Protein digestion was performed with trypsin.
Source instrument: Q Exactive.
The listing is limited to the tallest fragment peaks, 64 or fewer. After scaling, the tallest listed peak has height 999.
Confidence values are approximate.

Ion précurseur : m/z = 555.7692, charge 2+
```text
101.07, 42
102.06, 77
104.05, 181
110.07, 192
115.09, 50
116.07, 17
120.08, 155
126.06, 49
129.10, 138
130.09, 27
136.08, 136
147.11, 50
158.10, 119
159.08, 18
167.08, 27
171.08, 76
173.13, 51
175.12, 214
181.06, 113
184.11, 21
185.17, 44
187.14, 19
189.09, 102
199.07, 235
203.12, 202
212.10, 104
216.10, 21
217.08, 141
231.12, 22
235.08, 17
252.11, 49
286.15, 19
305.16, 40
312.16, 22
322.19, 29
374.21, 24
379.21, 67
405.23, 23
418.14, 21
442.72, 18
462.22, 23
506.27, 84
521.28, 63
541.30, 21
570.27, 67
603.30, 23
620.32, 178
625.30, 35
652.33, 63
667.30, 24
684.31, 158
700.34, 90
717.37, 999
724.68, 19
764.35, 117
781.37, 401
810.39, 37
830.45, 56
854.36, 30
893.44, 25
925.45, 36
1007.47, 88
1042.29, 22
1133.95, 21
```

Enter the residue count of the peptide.
Number of residues: 9.

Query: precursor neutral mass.
The m/z less the proton mass (1.00728), all multiplied by 2, is 1109.524 Da.

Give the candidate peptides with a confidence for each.
  ESLPNTM(ox)FR (confidence 99%)

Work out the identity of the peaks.
y1 at 175.12 | y2 at 322.19 | y4 at 570.27 | y5 at 684.31 | y6 at 781.37 | b2 at 217.08 | y2-NH3 at 305.16 | y3-CH4SO at 405.23 | y4-CH4SO at 506.27 | y5-CH4SO at 620.32 | y5-NH3 at 667.30 | y6-CH4SO at 717.37 | y6-NH3 at 764.35 | y7-CH4SO at 830.45 | b2-H2O at 199.07 | b3-H2O at 312.16 | a1 at 102.06 | a2 at 189.09 | immonium M at 104.05 | immonium F at 120.08

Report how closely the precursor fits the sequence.
Theoretical m/z = 555.7660, thus error = +5.7 ppm.

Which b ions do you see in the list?
b2.

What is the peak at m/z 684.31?
Assignment for m/z 684.31: y5, i.e. the last 5 residues (NTMFR), charge 1+.

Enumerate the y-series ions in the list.
y1, y2, y4, y5 and y6.